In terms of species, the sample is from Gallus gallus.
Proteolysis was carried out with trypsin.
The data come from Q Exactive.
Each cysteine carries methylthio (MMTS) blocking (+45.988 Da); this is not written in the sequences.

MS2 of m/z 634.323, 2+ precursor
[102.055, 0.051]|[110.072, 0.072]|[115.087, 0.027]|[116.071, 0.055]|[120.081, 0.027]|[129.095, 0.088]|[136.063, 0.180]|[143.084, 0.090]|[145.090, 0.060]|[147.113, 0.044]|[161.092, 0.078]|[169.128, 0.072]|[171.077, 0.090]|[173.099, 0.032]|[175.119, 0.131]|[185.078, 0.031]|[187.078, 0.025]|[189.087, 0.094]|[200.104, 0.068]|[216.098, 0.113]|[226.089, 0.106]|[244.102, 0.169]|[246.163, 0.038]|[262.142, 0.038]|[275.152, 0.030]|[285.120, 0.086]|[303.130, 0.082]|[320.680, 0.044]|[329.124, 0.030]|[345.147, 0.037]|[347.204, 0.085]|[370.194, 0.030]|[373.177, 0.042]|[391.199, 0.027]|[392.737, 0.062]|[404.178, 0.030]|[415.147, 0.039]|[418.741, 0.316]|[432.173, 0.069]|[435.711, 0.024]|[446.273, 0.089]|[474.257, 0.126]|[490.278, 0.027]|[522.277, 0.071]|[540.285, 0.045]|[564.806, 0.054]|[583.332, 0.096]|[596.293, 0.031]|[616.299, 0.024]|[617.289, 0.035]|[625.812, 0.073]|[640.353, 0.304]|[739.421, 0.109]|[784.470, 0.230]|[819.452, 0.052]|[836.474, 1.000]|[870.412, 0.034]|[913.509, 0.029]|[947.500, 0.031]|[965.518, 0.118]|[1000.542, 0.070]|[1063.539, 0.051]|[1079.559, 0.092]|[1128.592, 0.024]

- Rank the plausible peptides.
  STNEPVGHVTAR - 0.99

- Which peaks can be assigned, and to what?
  102.055	immonium E
110.072	immonium H
161.092	a2
171.077	b2-H2O
175.119	y1
189.087	b2
216.098	internal TN
285.120	b3-H2O
303.130	b3
320.680	y6++
347.204	y3
404.178	a4
415.147	b4-NH3
418.741	y8++
432.173	b4
446.273	y4
474.257	y9-H2O++
490.278	internal PVGHV
540.285	y10++
583.332	y5
625.812	prec-NH3++
640.353	y6
739.421	y7
819.452	y8-NH3
836.474	y8
947.500	y9-H2O
965.518	y9
1079.559	y10

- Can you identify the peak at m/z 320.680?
  m/z 320.680: y6++, the last 6 residues (GHVTAR), charge 2+.

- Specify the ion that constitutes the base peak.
  m/z 836.474 = y8; the last 8 residues (PVGHVTAR), charge 1+.